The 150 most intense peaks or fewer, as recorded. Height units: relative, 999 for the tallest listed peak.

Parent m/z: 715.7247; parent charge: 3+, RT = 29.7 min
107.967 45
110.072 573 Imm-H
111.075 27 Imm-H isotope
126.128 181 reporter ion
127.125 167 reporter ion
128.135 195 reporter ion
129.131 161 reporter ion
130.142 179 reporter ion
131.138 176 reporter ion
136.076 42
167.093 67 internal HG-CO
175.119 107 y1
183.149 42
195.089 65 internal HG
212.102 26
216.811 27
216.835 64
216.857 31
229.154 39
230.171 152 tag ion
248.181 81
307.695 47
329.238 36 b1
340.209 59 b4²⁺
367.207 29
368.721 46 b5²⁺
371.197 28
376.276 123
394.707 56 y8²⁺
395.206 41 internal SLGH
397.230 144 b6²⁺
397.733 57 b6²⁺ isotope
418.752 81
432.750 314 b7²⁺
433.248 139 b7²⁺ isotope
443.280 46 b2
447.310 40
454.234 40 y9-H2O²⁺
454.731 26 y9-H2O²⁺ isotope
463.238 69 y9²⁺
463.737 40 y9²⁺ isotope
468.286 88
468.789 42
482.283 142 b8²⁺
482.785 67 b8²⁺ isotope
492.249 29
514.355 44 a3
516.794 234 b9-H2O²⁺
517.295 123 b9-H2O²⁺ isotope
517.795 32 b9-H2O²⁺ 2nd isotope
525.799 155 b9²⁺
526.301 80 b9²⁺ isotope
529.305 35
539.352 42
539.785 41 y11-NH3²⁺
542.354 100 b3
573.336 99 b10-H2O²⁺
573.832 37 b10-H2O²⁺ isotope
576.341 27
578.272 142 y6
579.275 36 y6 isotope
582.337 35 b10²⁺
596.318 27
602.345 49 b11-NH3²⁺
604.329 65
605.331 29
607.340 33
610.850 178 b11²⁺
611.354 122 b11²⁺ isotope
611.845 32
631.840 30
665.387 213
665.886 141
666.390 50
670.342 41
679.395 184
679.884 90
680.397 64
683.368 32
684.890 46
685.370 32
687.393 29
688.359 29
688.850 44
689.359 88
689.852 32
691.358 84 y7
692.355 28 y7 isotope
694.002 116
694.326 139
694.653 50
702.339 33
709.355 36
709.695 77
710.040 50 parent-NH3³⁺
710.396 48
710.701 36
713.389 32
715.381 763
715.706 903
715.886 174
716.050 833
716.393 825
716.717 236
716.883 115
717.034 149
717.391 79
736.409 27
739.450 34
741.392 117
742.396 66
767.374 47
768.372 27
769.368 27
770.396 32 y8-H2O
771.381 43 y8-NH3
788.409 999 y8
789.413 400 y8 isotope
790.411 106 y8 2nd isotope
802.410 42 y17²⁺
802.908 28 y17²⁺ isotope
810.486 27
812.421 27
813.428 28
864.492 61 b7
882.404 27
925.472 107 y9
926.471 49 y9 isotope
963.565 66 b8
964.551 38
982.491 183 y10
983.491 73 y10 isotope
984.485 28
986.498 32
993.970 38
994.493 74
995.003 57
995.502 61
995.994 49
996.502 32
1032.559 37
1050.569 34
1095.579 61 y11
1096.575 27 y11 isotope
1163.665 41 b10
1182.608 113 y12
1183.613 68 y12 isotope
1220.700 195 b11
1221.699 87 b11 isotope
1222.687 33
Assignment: [+229.1629]-VNVHGGAVSLGHPIGMSGAR
Certainty: 99%
Formula: C89[13C]4H154N29[15N]O26S
Bond coverage: 15 of 19
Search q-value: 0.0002
From protein: Acetyl-CoA acetyltransferase, mitochondrial (Acat1, P17764)
Residues the ladder does not order: G15-A19

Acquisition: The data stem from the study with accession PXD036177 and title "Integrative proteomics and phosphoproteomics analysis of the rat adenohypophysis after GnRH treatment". Species of origin: Rattus norvegicus. Sample conditions: material: adenohypophysis; multiplexed conditions: negative control and GnRH (gonadorelin) treated. Proteins were subjected to digestion with trypsin. Mass spectrometer: Q Exactive HF. Fragmentation method: HCD.